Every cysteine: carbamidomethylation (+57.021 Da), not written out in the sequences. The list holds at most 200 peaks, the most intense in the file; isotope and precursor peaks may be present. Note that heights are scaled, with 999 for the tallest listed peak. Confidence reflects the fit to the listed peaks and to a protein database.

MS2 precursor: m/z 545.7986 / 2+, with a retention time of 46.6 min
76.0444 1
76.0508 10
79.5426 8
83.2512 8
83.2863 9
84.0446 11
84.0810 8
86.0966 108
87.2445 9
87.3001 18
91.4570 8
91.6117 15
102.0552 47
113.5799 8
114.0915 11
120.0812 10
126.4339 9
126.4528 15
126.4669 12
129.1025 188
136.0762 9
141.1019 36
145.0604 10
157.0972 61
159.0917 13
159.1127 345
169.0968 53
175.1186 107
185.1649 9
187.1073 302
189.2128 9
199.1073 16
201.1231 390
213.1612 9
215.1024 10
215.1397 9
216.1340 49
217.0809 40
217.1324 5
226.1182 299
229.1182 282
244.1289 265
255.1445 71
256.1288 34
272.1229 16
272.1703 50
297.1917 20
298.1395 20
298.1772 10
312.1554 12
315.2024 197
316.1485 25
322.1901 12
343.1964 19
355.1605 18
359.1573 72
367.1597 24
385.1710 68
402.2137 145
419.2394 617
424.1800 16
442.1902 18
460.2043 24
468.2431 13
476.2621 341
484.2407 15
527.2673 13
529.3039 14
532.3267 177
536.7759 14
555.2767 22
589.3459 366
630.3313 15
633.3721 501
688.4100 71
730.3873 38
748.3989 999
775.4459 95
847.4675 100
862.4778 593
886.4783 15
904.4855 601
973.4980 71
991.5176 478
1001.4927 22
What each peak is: 748.3989 y6, 419.2394 y3, 904.4855 y8, 633.3721 y5, 991.5176 y9, 159.1127 a2, 187.1073 b2, 226.1182 b3-H2O, 244.1289 b3, 315.2024 a4, 129.1025 internal GV-CO, 532.3267 y4, 402.2137 y3-NH3, 86.0966 Imm-L/I, 175.1186 y1, 847.4675 y7, 359.1573 internal SGVD, 973.4980 y9-H2O, 157.0972 internal GV, 169.0968 b2-H2O, 216.1340 a3, 217.0809 internal DT, 730.3873 y6-H2O, 316.1485 internal VDT, 298.1395 internal VDT-H2O, 343.1964 b4, 272.1229 internal GVD, 886.4783 y8-H2O, 322.1901 y2, 120.0812 Imm-F, 215.1024 internal VD, 145.0604 internal SG, 215.1397 internal TI
Top hit: VSGVDTIPFR
ID confidence: high
Modified residues: none | Chemical formula: C49H79N13O15 | Monoisotopic mass: 1089.5819 Da | Precursor error: +0.7 ppm | Share of listed intensity explained: 67% | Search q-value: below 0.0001 | Protein: NAD(P)-binding domain-containing protein (SMACR_05872, A0A8S8ZKC5) | Position in protein: 43-52 | Taxon: Sordaria macrospora | Order taken from the database: none
Likely co-fragmented peptide: VQSSVLGFPR (2+), giving 272.1703 y2, 476.2621 y4, 589.3459 y5, 688.4100 y6, 775.4459 y7, 862.4778 y8

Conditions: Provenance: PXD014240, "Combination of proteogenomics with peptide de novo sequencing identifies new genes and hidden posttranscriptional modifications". The sample originates from Sordaria macrospora. Conditions of this sample: strain: R19027 (wild type); genotype: wild type; genome: PRJNA391581; material: mycelium; time: 7 days; medium: BMM liquid medium; method: trypsin digestion, pH 8. Digestion protease: trypsin.